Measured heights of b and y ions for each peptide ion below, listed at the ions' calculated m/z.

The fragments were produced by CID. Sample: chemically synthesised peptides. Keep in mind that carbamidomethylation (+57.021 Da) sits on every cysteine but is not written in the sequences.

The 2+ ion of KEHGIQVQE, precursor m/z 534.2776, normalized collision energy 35
258.145   19 "b2",
276.119   13 "y2",
347.188   1 "b6^2+",
375.187   7 "y3",
395.204   13 "b3",
396.722   11 "b7^2+",
405.709   17 "y7^2+",
452.225   34 "b4",
460.751   100 "b8^2+",
470.230   2 "y8^2+",
503.246   25 "y4"

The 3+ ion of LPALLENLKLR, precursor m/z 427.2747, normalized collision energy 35
211.144   8 "b2",
322.216   8 "y5^2+",
386.737   4 "y6^2+",
443.279   29 "y7^2+",
499.821   25 "y8^2+",
535.340   100 "y9^2+",
583.866   83 "y10^2+"

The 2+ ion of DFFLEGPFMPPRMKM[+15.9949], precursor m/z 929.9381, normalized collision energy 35
410.171   12 "b3",
523.255   6 "b4",
575.782   2 "y9^2+",
581.290   2 "y4",
604.293   9 "y10^2+",
652.298   7 "b5",
668.814   5 "y11^2+",
678.343   4 "y5",
709.319   7 "b6",
725.356   6 "y12^2+",
775.395   100 "y6",
783.368   2 "b13^2+",
798.890   26 "y13^2+",
806.372   4 "b7",
847.415   6 "b14^2+",
872.425   28 "y14^2+",
906.436   15 "y7",
953.440   13 "b8",
1053.504   2 "y8",
1084.481   26 "b9",
1150.557   27 "y9",
1207.578   49 "y10",
1336.621   15 "y11",
1434.688   2 "b12",
1449.705   3 "y12",
1565.728   2 "b13",
1693.823   2 "b14"

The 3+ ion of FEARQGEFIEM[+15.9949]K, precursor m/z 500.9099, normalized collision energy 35
277.118   21 "b2",
294.148   5 "y2",
342.175   6 "y5^2+",
409.693   7 "b7^2+",
423.191   10 "y3",
483.227   7 "b8^2+",
536.275   10 "y4",
539.769   3 "b9^2+",
577.287   5 "y9^2+",
604.291   7 "b10^2+",
612.806   100 "y10^2+",
632.315   1 "b5",
677.808   17 "b11^2+",
683.343   15 "y5",
689.337   2 "b6",
818.379   6 "b7",
869.407   1 "y7",
965.448   2 "b8"

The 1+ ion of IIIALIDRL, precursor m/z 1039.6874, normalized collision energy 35
340.259   1 "b3",
411.297   16 "b4",
516.314   2 "y4",
524.381   13 "b5",
629.398   3 "y5",
637.465   2 "b6",
752.492   1 "b7",
908.593   20 "b8",
926.603   100 "y8"

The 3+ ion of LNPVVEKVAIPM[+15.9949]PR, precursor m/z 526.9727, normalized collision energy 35
228.134   11 "b2",
258.634   5 "y4^2+",
419.207   2 "y3",
440.269   3 "b8^2+",
464.276   2 "y8^2+",
475.787   4 "b9^2+",
516.260   21 "y4",
578.331   4 "y10^2+",
627.866   1 "y11^2+",
629.344   3 "y5",
652.366   4 "b6",
676.392   100 "y12^2+",
700.381   3 "y6",
733.413   2 "y13^2+",
780.461   3 "b7",
950.567   2 "b9"

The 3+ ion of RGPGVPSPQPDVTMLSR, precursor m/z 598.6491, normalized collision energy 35
262.151   3 "y2",
311.183   1 "b3",
326.182   2 "b7^2+",
368.204   1 "b4",
374.709   6 "b8^2+",
375.235   4 "y3",
411.213   3 "y7^2+",
438.738   64 "b9^2+",
459.739   100 "y8^2+",
467.272   48 "b5",
487.264   4 "b10^2+",
506.276   8 "y4",
523.769   3 "y9^2+",
544.778   6 "b11^2+",
564.325   3 "b6",
572.295   40 "y10^2+",
607.323   11 "y5",
615.811   2 "y11^2+",
644.836   6 "b13^2+",
651.357   42 "b7",
664.337   32 "y12^2+",
706.392   4 "y6",
710.356   2 "b14^2+",
742.382   2 "y14^2+",
748.410   2 "b8",
766.898   10 "b15^2+",
790.909   2 "y15^2+",
810.414   4 "b16^2+",
821.419   2 "y7",
876.469   34 "b9",
918.471   78 "y8",
1046.530   2 "y9"

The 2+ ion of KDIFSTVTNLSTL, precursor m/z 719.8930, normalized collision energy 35
233.150   12 "y2",
320.182   15 "y3",
357.213   15 "b3",
433.266   9 "y4",
446.742   9 "b8^2+",
503.764   6 "b9^2+",
504.282   29 "b4",
547.309   18 "y5",
560.306   38 "b10^2+",
591.314   24 "b5",
603.822   44 "b11^2+",
648.356   94 "y6",
654.346   85 "b12^2+",
692.361   50 "b6",
747.425   18 "y7",
791.430   100 "b7",
848.472   15 "y8",
892.477   32 "b8",
935.504   26 "y9",
1006.520   24 "b9",
1082.573   18 "y10",
1119.604   82 "b10",
1195.657   6 "y11",
1206.636   59 "b11",
1307.684   6 "b12",
1310.684   3 "y12"

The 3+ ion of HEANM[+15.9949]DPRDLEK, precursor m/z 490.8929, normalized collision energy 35
147.113   2 "y1",
267.109   2 "b2",
379.214   100 "y6^2+",
389.239   6 "y3",
452.189   1 "b4",
484.206   15 "b8^2+",
541.720   6 "b9^2+",
598.262   2 "b10^2+",
602.785   5 "y10^2+",
662.783   10 "b11^2+",
667.306   7 "y11^2+",
714.251   51 "b6"

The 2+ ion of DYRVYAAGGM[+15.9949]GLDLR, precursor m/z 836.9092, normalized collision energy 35
288.203   26 "y2",
697.330   2 "b5",
779.396   100 "y14^2+",
1270.589   8 "b12",
1385.615   30 "b13"

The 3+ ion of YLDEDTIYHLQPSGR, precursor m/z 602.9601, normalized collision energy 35
277.155   6 "b2",
392.182   2 "b3",
397.717   1 "y7^2+",
416.225   4 "y4",
479.249   4 "y8^2+",
521.224   1 "b4",
535.791   2 "y9^2+",
544.284   1 "y5",
575.756   1 "b9^2+",
586.315   6 "y10^2+",
643.828   10 "y11^2+",
696.328   2 "b11^2+",
708.349   11 "y12^2+",
765.863   100 "y13^2+",
822.405   7 "y14^2+"

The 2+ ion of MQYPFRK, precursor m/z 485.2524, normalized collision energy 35
260.106   46 "b2",
303.214   1 "y2",
355.703   6 "y5^2+",
412.200   3 "b6^2+",
419.732   11 "y6^2+",
423.170   22 "b3",
450.282   2 "y3",
547.335   75 "y4",
710.398   100 "y5",
823.392   5 "b6",
838.457   6 "y6"

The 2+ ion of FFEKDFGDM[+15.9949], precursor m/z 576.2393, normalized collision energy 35
166.053   4 "y1",
281.080   6 "y2",
295.144   34 "b2",
338.102   13 "y3",
424.187   11 "b3",
485.170   11 "y4",
493.716   6 "b8^2+",
502.705   8 "y8^2+",
552.282   5 "b4",
600.197   6 "y5",
667.309   9 "b5",
728.292   26 "y6",
814.377   25 "b6",
857.335   100 "y7",
871.398   9 "b7",
986.425   27 "b8",
1004.403   7 "y8"

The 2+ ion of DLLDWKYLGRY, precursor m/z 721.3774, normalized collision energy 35
229.118   11 "b2",
338.182   2 "y2",
342.202   9 "b3",
395.204   20 "y3",
400.227   3 "y6^2+",
457.229   19 "b4",
493.266   32 "y7^2+",
508.288   36 "y4",
550.780   21 "y8^2+",
607.322   39 "y9^2+",
630.840   28 "b10^2+",
643.309   15 "b5",
663.864   50 "y10^2+",
671.351   100 "y5",
771.404   2 "b6",
799.446   51 "y6",
934.467   10 "b7",
985.525   60 "y7",
1047.551   8 "b8",
1100.552   34 "y8",
1213.636   7 "y9"